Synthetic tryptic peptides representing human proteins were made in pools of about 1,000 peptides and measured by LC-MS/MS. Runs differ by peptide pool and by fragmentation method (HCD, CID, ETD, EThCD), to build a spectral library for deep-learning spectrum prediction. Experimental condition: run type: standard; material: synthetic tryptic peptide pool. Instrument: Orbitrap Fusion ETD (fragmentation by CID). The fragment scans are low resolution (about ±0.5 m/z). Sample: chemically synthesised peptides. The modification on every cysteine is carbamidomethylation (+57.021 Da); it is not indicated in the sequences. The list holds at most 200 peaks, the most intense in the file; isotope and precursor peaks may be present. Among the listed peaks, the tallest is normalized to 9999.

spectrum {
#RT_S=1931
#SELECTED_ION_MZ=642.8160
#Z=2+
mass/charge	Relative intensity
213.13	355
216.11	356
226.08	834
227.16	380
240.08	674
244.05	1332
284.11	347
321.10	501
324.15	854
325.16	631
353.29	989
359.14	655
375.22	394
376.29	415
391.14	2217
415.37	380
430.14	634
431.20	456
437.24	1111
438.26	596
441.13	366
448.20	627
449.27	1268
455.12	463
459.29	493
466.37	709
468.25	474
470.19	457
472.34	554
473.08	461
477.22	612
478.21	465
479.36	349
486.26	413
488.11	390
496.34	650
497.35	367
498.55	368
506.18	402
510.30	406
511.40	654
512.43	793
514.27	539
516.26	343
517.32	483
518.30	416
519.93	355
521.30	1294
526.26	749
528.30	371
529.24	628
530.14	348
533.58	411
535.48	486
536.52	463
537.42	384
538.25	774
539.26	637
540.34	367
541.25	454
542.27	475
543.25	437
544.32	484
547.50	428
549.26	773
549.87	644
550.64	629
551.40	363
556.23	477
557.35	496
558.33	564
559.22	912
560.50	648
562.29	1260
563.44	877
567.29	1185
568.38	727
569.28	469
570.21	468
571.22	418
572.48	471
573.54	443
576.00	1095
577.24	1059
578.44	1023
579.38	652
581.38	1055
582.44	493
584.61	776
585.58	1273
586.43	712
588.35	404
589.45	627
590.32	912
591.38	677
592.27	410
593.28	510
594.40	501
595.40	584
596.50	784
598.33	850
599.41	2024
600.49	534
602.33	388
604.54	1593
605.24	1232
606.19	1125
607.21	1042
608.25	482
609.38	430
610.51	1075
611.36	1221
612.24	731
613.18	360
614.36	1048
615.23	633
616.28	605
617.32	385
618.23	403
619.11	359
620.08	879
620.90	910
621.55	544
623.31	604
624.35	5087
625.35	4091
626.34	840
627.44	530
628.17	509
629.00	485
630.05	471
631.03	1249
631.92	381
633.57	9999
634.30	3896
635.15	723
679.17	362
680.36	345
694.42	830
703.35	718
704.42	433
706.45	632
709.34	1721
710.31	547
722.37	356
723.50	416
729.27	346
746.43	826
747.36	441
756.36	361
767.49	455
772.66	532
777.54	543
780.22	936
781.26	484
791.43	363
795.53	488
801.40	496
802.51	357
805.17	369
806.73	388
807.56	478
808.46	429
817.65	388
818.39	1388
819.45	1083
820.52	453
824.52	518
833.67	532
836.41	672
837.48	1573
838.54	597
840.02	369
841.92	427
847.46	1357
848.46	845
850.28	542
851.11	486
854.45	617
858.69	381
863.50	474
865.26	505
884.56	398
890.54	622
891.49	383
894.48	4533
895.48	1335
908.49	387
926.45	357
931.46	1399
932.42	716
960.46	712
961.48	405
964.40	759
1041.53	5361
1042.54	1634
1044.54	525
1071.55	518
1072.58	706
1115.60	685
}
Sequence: NEFGGAFIQSSK
Estimated confidence: 0.99
PTMs: none
Calculated monoisotopic mass: 1283.6146 Da
Mass error: +2.2 ppm
Cleavages seen: 7 of 11
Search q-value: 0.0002
Measured neutral mass: 1283.617 Da
Stretches of unproven order: N1-E2, G5-A6, S10-K12
Peak annotations:
226.08  b2-H2O
244.05  b2
321.10  y3
391.14  b3
430.14  b4-H2O
448.20  b4
449.27  y4
477.22  a5
521.30  y10²⁺
559.22  b6-NH3
562.29  y5
633.57  precursor-H2O²⁺
709.34  y6
710.31  y6 13C
818.39  b8-H2O
836.41  b8
837.48  y8
838.54  y8 13C
894.48  y9
895.48  y9 13C
964.40  b9
1041.53  y10
1042.54  y10 13C